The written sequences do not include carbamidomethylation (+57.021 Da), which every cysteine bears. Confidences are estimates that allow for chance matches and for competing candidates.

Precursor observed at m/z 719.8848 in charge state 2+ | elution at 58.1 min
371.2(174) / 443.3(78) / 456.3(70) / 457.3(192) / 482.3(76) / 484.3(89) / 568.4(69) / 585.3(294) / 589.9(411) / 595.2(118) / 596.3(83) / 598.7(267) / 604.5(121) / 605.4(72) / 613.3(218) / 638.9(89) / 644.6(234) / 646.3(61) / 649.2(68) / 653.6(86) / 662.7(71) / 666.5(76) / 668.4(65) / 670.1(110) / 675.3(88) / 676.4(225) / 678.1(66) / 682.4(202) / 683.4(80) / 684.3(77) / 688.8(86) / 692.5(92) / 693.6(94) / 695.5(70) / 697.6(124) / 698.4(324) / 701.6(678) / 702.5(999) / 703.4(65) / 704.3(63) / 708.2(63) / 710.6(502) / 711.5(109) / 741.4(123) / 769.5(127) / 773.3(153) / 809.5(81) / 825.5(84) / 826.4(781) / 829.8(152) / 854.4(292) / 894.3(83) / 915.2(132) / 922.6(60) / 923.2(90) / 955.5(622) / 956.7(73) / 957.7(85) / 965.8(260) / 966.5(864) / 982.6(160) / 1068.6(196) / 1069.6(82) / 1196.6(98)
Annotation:
  371.2 b3
  456.3 a4
  457.3 y4
  484.3 b4
  568.4 y5-NH3
  585.3 y5
  589.9 y11-H2O++
  613.3 b5
  698.4 y6
  710.6 prec-H2O++
  741.4 b7
  769.5 y7
  809.5 y8-NH3
  826.4 y8
  854.4 b8
  955.5 y9
  982.6 b9
  1068.6 y10
  1196.6 y11
Suggested sequence: LEQIEGAIQSNTK[Label:13C(6)15N(2)]
Estimated confidence: very high, 99%
Mass error: -0.3 ppm
Share of listed intensity explained: 41%
Cleavages seen: 8 of 12
Species: Staphylococcus aureus

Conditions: The sample was prepared from Staphylococcus aureus subsp. aureus str. Newman. Proteolysis: trypsin. Ion dissociation was performed by CID. Fragment masses are of low resolution, good to about 0.5 m/z.